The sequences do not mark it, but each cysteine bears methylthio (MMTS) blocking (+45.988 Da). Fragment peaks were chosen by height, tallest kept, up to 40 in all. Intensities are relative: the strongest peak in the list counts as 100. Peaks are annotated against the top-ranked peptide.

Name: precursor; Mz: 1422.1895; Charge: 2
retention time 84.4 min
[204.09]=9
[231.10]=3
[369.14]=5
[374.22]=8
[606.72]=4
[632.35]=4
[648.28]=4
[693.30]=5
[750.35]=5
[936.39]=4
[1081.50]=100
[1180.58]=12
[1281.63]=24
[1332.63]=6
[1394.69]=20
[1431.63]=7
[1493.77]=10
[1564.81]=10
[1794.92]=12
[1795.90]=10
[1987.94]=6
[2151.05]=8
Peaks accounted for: y(3) = 374.22; y(6) = 750.35; y(9) = 1081.50; y(10) = 1180.58; y(11) = 1281.63; y(12) = 1394.69; y(13) = 1493.77; y(14) = 1564.81; y(16) = 1794.92; y(20) = 2151.05; b(6) = 693.30; b(9) = 936.39; int TE = 231.10
ID: TAEDYLGGEITEAVITVPAYFNDAQR, 90%
Elemental formula: C126H191N31O44; Intensity explained: 80%; Order not fixed by the main ion series: T1-L6, G7-E9, T11-E12, P18-Y20, F21-D23, A24-R26

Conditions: Digestion was done with trypsin. Analysis was carried out on Q Exactive.